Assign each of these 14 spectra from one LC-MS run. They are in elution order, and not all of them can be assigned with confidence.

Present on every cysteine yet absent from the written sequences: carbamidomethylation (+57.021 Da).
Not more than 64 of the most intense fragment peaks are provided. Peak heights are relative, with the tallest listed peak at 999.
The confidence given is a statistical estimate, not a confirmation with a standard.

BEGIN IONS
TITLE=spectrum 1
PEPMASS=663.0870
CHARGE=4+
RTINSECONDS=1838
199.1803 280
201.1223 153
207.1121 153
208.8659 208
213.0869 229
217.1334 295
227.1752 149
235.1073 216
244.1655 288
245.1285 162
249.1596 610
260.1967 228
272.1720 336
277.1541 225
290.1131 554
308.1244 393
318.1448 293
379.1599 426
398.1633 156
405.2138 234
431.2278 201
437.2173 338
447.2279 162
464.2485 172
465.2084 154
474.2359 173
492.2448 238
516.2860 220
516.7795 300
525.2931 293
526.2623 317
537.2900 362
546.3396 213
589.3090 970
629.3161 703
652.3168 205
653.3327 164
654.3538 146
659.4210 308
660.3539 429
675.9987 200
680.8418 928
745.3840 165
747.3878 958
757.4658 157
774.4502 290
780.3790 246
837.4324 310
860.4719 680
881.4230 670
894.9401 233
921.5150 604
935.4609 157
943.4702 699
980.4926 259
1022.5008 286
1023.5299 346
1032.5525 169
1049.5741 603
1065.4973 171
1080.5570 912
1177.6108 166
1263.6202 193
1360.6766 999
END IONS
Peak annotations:
y2 272.1720
b3-H2O 290.1131
b3 308.1244
y5-NH3²⁺ 318.1448
b4 379.1599
a5 464.2485
b5-H2O 474.2359
b5 492.2448
internal-PDANK 526.2623
y4 537.2900
y16³⁺ 629.3161
y5 652.3168
y11²⁺ 680.8418
b8-H2O 745.3840
y6 780.3790
y14²⁺ 837.4324
y7 881.4230
y15²⁺ 894.9401
y16²⁺ 943.4702
y8 980.4926
y18²⁺ 1022.5008
y10 1263.6202
y11 1360.6766
Best candidate: GSYALIGTPDANKPPWVTQDQHPR picked at isotope +1
P(correct): 0.99
Elemental formula: C118H178N34O36
Bond coverage: 15 of 23

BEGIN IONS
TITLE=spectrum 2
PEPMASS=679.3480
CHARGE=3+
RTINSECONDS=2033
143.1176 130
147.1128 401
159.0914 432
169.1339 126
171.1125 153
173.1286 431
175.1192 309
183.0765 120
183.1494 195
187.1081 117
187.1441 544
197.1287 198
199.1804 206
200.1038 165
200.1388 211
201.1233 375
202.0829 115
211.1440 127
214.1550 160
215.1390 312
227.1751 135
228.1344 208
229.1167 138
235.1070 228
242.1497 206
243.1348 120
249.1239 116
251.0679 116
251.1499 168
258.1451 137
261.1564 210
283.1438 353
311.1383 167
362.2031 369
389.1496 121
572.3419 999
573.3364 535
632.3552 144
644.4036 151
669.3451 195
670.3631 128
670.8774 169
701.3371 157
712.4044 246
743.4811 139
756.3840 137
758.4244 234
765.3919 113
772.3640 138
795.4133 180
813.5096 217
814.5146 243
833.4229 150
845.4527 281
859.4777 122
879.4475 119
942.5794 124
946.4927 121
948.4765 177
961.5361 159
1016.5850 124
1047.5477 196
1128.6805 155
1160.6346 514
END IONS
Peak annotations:
y1 147.1128
immonium W 159.0914
y2-NH3 187.1081
y3 261.1564
y4 362.2031
y6 572.3419
b6 712.4044
y7 758.4244
y8 845.4527
b7 859.4777
b8 946.4927
Best candidate: KQLQVDFSNESWPITGGK picked at isotope +2
P(correct): 0.90
Also possible: KQLQVDFSN[Deamidated]ESWPITGGK picked at isotope +1 (prob. 0.05)
A deamidated peptide is hard to tell from a heavier isotope of the unmodified one.
Elemental formula: C91H140N24O29
Bond coverage: 9 of 17

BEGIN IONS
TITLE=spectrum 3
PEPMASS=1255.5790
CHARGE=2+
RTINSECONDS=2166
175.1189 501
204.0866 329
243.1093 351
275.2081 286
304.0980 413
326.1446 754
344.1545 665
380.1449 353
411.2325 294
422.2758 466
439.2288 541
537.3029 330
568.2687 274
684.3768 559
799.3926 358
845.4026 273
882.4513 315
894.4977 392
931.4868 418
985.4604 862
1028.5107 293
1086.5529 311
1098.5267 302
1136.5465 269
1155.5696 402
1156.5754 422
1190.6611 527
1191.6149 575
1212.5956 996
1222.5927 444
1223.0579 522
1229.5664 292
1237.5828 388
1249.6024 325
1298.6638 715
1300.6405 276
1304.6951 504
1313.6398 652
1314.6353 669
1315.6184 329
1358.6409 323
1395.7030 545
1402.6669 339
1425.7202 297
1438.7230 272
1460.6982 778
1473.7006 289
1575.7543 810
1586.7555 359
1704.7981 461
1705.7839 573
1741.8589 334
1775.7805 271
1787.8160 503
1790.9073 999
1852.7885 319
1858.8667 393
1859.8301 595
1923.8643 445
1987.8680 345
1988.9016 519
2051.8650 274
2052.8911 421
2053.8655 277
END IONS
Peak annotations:
b3 243.1093
y2 275.2081
b4-H2O 326.1446
b4 344.1545
y3 422.2758
b5-H2O 439.2288
y4 537.3029
b6-H2O 568.2687
y5 684.3768
y6 799.3926
y8 985.4604
y9 1098.5267
y10 1155.5696
y10 iso1 1156.5754
y11 1212.5956
y12 1313.6398
y12 iso1 1314.6353
y13 1460.6982
y14 1575.7543
y15 1704.7981
y16-CH4SO 1787.8160
y18 2051.8650
Best candidate: GGQTIEAM[Oxidation]EDFTGGLGEDFDFKK picked at isotope +2
P(correct): 0.90
Elemental formula: C109H162N26O40S
Bond coverage: 16 of 22

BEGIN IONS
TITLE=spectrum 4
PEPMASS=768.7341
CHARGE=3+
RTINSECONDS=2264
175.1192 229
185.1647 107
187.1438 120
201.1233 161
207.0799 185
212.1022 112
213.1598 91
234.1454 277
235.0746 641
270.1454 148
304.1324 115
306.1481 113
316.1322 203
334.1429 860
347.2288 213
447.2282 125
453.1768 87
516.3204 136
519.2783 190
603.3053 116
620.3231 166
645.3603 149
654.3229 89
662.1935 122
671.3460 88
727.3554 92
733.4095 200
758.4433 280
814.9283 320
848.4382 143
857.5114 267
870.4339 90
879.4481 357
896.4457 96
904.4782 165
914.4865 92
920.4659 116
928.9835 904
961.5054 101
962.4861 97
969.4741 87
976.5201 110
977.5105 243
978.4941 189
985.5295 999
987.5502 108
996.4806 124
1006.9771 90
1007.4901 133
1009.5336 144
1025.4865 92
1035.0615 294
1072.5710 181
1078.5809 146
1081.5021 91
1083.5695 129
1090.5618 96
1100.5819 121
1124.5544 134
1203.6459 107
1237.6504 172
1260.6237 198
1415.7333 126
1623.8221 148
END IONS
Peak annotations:
internal-VI-CO 185.1647
internal-LS 201.1233
a2 207.0799
internal-VI 213.1598
y2 234.1454
b2 235.0746
b3-CH4SO 270.1454
a3 306.1481
b3-H2O 316.1322
b3 334.1429
y3 347.2288
b4 447.2282
y5 519.2783
y6-NH3 603.3053
y6 620.3231
y7 733.4095
y15²⁺ 814.9283
y8 848.4382
y16²⁺ 879.4481
y17-NH3²⁺ 920.4659
y17²⁺ 928.9835
y18-H2O²⁺ 976.5201
y19²⁺ 1035.0615
y20²⁺ 1078.5809
y10 1090.5618
y11 1203.6459
y13 1415.7333
Best candidate: M[Oxidation]SVIVEGRPDIELDLTGDLSK picked at isotope +1
P(correct): 0.99
Elemental formula: C98H167N25O36S
Bond coverage: 15 of 20

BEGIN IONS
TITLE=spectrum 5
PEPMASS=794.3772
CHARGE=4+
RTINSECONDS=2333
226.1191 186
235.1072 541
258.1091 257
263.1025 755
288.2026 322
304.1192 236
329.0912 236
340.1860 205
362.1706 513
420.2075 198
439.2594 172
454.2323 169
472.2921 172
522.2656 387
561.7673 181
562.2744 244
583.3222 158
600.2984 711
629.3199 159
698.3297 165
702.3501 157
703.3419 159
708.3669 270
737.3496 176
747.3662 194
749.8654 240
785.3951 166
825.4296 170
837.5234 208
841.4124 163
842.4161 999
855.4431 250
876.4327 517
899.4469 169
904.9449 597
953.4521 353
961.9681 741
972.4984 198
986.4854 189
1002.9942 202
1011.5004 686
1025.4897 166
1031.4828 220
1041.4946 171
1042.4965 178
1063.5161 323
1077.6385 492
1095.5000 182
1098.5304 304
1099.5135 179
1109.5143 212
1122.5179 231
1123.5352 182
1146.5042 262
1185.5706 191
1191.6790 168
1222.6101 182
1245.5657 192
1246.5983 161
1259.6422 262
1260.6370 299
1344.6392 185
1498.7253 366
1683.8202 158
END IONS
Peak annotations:
b3-H2O 329.0912
y13²⁺ 737.3496
y27⁴⁺ 747.3662
b16-H2O²⁺ 841.4124
y15²⁺ 842.4161
b9-H2O 953.4521
y9 1031.4828
b10 1042.4965
y10 1146.5042
y22²⁺ 1185.5706
y11 1245.5657
y12 1344.6392
y15 1683.8202
Best candidate: EGCQSLKPAACSSLPLEVVDHVDEFDAAK picked at isotope +2
P(correct): 0.90
Elemental formula: C135H214N36O48S2
Bond coverage: 9 of 28

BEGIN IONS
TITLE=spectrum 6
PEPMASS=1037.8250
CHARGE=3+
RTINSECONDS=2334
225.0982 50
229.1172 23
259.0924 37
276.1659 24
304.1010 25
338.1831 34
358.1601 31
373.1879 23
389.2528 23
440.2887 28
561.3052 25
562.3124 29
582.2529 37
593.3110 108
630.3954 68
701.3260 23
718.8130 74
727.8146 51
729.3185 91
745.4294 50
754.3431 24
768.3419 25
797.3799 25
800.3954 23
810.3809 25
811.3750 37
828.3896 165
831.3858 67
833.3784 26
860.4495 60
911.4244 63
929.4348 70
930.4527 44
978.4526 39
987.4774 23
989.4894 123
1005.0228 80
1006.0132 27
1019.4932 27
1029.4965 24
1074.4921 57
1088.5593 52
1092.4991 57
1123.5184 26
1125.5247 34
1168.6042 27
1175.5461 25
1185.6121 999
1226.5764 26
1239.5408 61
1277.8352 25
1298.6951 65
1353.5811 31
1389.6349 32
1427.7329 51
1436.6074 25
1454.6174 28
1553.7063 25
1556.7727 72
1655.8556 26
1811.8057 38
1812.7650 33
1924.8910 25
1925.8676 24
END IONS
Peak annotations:
b2 225.0982
internal-VE 229.1172
internal-EE 259.0924
y2 276.1659
b3 338.1831
internal-IED 358.1601
y3 389.2528
b5 582.2529
y10²⁺ 593.3110
y5 630.3954
a6 701.3260
b12-H2O²⁺ 718.8130
b12²⁺ 727.8146
b6 729.3185
y6 745.4294
b13-H2O²⁺ 768.3419
a7 800.3954
b7-H2O 810.3809
b7 828.3896
y7 860.4495
b8-H2O 911.4244
b8 929.4348
y8 989.4894
b9-H2O 1074.4921
y9 1088.5593
b9 1092.4991
b19²⁺ 1125.5247
y10-NH3 1168.6042
b10-CH4SO 1175.5461
y10 1185.6121
b10 1239.5408
y11 1298.6951
b11 1353.5811
y12 1427.7329
b12-H2O 1436.6074
b12 1454.6174
b13 1553.7063
y13 1556.7727
y14 1655.8556
b15 1811.8057
b16 1924.8910
Best candidate: SHIEDFVTYM[Oxidation]NTVEEIPVEDDQIITR picked at isotope +2
P(correct): 0.99
Elemental formula: C135H209N33O49S
Bond coverage: 21 of 25

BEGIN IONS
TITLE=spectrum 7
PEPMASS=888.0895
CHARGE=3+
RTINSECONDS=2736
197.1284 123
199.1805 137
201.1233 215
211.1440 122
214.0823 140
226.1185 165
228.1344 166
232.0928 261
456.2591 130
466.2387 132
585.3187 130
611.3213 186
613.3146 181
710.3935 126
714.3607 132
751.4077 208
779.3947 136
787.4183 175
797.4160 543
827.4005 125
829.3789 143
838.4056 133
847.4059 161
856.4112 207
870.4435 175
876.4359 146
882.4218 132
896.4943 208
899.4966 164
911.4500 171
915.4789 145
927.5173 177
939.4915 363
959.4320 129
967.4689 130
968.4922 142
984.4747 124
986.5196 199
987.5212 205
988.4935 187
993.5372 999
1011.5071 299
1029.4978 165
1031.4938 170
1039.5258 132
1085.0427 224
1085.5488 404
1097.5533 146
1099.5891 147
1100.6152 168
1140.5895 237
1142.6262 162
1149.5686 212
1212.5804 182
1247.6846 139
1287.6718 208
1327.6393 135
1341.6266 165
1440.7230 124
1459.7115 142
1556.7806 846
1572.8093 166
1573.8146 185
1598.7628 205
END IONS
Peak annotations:
internal-PV 197.1284
internal-SI 201.1233
b3-H2O 214.0823
b3 232.0928
y5 611.3213
y6 710.3935
y7-H2O 779.3947
y7 797.4160
y15-H2O²⁺ 838.4056
y15²⁺ 847.4059
y8 896.4943
y17²⁺ 911.4500
y9 993.5372
y19²⁺ 1011.5071
y20²⁺ 1085.0427
y20²⁺ iso1 1085.5488
y10 1140.5895
y21²⁺ 1149.5686
y11 1287.6718
y13 1459.7115
y14 1556.7806
Best candidate: SGSMEFSIAGHPGDFFPVSVTFTSR picked at isotope +2
P(correct): 0.99
Elemental formula: C120H174N30O37S
Bond coverage: 15 of 24

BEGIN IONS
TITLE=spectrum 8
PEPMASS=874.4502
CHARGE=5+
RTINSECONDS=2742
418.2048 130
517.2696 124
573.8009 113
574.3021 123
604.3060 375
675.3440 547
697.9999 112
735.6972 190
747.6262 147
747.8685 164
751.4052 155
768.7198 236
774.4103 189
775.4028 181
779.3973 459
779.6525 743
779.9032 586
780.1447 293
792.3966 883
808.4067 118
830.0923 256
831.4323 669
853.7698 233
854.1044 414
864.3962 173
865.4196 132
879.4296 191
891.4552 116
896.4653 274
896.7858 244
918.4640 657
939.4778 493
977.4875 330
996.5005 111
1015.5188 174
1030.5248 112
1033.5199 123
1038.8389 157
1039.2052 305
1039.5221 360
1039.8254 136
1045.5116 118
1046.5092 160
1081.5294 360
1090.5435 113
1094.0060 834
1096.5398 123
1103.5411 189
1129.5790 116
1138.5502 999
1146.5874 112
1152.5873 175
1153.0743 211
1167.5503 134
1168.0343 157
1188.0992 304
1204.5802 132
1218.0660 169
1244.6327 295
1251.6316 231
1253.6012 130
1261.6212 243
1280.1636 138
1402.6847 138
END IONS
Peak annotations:
y3 418.2048
y4 517.2696
y5 604.3060
y6 675.3440
b18³⁺ 697.9999
b19³⁺ 735.6972
b20³⁺ 768.7198
y7 774.4103
y15²⁺ 775.4028
b21³⁺ 792.3966
b22³⁺ 830.0923
y8 831.4323
b23³⁺ 853.7698
b23³⁺ iso1 854.1044
b24³⁺ 896.4653
y9 918.4640
y18²⁺ 939.4778
y10 1081.5294
y11 1138.5502
b21²⁺ 1188.0992
b22²⁺ 1244.6327
y12 1251.6316
b23²⁺ 1280.1636
Best candidate: KHEAFESDLAAHQDRVEQIVAIAQELNALGYSGVASVNER picked at isotope +3
P(correct): 0.85
Also possible: another sequence or form (prob. 0.15)
Elemental formula: C188H298N56O64
Bond coverage: 18 of 39

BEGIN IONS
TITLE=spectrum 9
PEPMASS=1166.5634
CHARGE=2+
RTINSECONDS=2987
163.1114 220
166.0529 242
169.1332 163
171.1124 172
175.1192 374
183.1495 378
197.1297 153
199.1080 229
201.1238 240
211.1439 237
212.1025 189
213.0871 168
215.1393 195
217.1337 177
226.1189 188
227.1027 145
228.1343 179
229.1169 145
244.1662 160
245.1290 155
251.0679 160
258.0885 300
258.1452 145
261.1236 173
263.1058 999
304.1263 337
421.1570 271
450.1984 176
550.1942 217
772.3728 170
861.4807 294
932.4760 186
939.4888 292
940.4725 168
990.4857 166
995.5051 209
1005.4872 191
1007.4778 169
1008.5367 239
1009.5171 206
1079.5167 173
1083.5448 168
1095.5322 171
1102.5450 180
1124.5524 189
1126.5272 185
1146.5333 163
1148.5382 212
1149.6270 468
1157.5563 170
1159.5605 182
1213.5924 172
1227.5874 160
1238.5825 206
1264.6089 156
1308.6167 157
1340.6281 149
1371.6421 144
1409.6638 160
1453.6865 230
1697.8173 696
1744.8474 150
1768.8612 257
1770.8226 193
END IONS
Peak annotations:
y1 175.1192
b4 450.1984
y7 861.4807
y16-H2O²⁺ 932.4760
y8 1008.5367
precursor-NH3²⁺ 1157.5563
y10 1238.5825
y12 1453.6865
y14 1697.8173
y15 1768.8612
Best candidate: SSQFIAPFSQDDFPVEFTIR picked at isotope +1
P(correct): 0.75
Also possible: another sequence or form (prob. 0.25)

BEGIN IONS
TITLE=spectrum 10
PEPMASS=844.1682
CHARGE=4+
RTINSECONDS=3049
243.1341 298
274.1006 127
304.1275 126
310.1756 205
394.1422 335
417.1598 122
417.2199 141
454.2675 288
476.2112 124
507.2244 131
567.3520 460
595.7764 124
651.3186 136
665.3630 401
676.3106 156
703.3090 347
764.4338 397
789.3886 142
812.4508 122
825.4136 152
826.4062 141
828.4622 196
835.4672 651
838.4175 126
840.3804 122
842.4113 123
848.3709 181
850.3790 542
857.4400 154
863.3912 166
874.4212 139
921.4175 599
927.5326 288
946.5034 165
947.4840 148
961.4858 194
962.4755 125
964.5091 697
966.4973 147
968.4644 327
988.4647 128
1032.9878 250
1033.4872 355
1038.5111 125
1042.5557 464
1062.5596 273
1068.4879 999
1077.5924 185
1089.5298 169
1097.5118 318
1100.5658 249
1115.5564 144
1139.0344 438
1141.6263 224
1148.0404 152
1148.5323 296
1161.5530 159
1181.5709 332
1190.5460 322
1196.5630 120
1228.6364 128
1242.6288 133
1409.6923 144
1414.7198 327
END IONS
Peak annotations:
y2 310.1756
b4 417.1598
y5 665.3630
y6 764.4338
y7 835.4672
b7 840.3804
b15²⁺ 863.3912
y8-H2O 946.5034
y8-NH3 947.4840
y8 964.5091
b17²⁺ 968.4644
b18²⁺ 1032.9878
b18²⁺ iso1 1033.4872
y9 1077.5924
b19²⁺ 1097.5118
b20-H2O²⁺ 1139.0344
b20²⁺ 1148.0404
b20²⁺ iso1 1148.5323
b10 1161.5530
Best candidate: DSVDLFYLHAPDHNTPIEETLEAVNQLYK picked at isotope +2
P(correct): 0.90
Elemental formula: C152H227N37O50
Bond coverage: 13 of 28

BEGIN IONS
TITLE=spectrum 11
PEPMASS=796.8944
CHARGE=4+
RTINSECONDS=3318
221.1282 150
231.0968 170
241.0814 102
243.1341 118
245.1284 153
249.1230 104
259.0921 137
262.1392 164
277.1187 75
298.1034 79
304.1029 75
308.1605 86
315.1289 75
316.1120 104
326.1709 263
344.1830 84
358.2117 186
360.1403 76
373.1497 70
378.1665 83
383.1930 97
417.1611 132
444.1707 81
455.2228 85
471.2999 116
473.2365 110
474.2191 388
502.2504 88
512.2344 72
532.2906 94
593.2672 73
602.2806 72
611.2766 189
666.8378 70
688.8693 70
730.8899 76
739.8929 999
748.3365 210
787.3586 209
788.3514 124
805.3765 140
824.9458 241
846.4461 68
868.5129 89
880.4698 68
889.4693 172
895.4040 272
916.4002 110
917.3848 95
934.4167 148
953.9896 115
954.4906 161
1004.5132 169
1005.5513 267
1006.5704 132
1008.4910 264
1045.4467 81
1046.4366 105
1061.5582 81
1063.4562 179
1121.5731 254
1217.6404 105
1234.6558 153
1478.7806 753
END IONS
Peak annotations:
internal-TF-CO 221.1282
internal-TE 231.0968
internal-EE-H2O 241.0814
b2 243.1341
internal-PF 245.1284
internal-TF 249.1230
internal-EE 259.0921
y2 262.1392
internal-FE 277.1187
internal-EEG-H2O 298.1034
internal-ENA 315.1289
internal-EEG 316.1120
b3-H2O 326.1709
b3 344.1830
internal-IPF 358.2117
y3-NH3 360.1403
internal-TFE 378.1665
internal-TEEG 417.1611
internal-ENAE 444.1707
internal-IPFL 471.2999
b4-H2O 473.2365
y4 474.2191
y5-H2O 593.2672
b5-H2O 602.2806
y5 611.2766
y12-H2O²⁺ 730.8899
y12²⁺ 739.8929
y6 748.3365
b7-H2O 787.3586
b7-NH3 788.3514
b7 805.3765
y14²⁺ 824.9458
y15-H2O²⁺ 880.4698
y15²⁺ 889.4693
y7 895.4040
b8-H2O 916.4002
b8-NH3 917.3848
b8 934.4167
y16²⁺ 953.9896
y16²⁺ iso1 954.4906
y17²⁺ 1004.5132
y8 1008.4910
b9-H2O 1045.4467
b9-NH3 1046.4366
b9 1063.4562
y9 1121.5731
y10-NH3 1217.6404
y10 1234.6558
y12 1478.7806
Best candidate: EITFENAEELTEEGIPFLLLFHHPDDK picked at isotope +1
P(correct): 0.99
Elemental formula: C146H215N33O47
Bond coverage: 18 of 26
Source protein: Thioredoxin domain-containing protein (PMEA_00015454, A0AAU9X2V0)

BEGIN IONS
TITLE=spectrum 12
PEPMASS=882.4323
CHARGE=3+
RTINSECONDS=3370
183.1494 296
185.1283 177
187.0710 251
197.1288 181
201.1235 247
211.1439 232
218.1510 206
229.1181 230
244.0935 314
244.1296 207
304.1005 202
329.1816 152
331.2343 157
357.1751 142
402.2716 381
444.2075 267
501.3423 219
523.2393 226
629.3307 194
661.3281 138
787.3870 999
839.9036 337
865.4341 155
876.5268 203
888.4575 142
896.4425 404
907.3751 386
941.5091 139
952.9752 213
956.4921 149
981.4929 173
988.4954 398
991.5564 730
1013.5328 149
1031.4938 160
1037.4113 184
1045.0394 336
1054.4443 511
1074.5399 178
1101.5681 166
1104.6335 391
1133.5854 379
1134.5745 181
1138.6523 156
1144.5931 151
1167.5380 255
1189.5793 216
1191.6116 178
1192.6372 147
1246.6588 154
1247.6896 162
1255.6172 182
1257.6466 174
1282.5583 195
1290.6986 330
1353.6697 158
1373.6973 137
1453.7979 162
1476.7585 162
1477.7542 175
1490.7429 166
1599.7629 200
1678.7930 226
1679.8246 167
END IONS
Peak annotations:
y2-NH3 201.1235
y2 218.1510
internal-DAG 244.0935
y3 331.2343
internal-IDAG 357.1751
y4 402.2716
y5 501.3423
y8 876.5268
y17-H2O²⁺ 888.4575
b8 907.3751
y9 991.5564
b9-NH3 1037.4113
b9 1054.4443
y10 1104.6335
b10 1167.5380
b11 1282.5583
y12 1290.6986
y14 1476.7585
y14 iso1 1477.7542
Best candidate: KFDTDENGFIDAGELDDFLVALAK picked at isotope +2
P(correct): 0.99
Elemental formula: C119H179N27O41
Bond coverage: 12 of 23

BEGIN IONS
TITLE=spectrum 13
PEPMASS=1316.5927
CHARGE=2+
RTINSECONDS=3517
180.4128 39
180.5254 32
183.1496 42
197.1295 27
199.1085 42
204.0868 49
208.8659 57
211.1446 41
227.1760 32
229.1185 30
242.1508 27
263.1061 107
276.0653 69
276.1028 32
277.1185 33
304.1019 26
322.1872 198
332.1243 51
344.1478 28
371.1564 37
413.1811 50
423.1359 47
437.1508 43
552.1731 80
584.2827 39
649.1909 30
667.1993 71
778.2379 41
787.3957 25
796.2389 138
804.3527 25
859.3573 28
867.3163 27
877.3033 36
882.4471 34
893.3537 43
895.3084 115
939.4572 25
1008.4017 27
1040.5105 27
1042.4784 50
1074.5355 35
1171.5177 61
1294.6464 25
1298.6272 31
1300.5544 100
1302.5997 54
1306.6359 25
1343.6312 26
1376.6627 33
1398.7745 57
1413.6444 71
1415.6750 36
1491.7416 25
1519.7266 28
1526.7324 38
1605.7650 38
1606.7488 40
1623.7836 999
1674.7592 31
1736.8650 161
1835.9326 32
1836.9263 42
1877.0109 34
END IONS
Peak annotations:
internal-IP-CO 183.1496
internal-IP 211.1446
internal-LL 227.1760
internal-EV 229.1185
internal-QI 242.1508
b2 276.0653
internal-FE 277.1185
y2 322.1872
internal-DEV 344.1478
b3 423.1359
internal-CFE 437.1508
b4 552.1731
y4 584.2827
b5-H2O 649.1909
b5 667.1993
b6-H2O 778.2379
b6 796.2389
a7 867.3163
b7-H2O 877.3033
y7 882.4471
b7 895.3084
b8 1008.4017
y17²⁺ 1040.5105
y8 1042.4784
y9 1171.5177
y10 1300.5544
y11 1413.6444
y12 1526.7324
y13-H2O 1605.7650
y13-NH3 1606.7488
y13 1623.7836
y14 1736.8650
y15 1835.9326
y15 iso1 1836.9263
Best candidate: DCFEDEVIPLLEECGQIFDFR picked at isotope +1
P(correct): 0.99
Elemental formula: C116H171N27O39S2
Bond coverage: 15 of 20
Source protein: RRM domain-containing protein (pdam_00018920, A0A3M6TC05)

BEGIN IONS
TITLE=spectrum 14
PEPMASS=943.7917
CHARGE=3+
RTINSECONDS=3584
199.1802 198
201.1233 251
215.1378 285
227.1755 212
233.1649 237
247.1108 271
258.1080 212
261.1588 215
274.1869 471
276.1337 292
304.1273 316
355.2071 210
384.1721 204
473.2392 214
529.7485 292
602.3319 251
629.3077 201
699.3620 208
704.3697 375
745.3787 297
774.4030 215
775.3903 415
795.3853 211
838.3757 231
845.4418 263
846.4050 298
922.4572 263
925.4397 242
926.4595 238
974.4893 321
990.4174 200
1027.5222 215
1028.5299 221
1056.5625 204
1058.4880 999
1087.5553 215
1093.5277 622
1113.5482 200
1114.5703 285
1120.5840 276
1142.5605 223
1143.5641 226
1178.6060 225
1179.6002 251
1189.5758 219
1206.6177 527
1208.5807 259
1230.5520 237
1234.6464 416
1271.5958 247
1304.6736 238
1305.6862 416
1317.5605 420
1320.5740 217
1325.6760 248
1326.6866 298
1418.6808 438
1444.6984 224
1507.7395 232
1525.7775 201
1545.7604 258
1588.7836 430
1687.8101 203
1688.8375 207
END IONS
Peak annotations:
a2 233.1649
b2 261.1588
y2 274.1869
y9²⁺ 529.7485
y5 602.3319
y6-H2O 699.3620
y7 846.4050
y9 1058.4880
y11 1230.5520
y12 1317.5605
Best candidate: LFPLFDIAYQGFVSGDPDEDAWAVR picked at isotope +1
P(correct): 0.90
Elemental formula: C133H186N30O39
Bond coverage: 7 of 24

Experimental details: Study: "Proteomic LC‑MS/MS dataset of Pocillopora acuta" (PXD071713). The sample derives from Pocillopora acuta. Conditions of this sample: material: whole larvae (pool of 10); time: stage 4 settler. Proteins were digested with trypsin. Instrument: Q Exactive HF; fragmentation: HCD.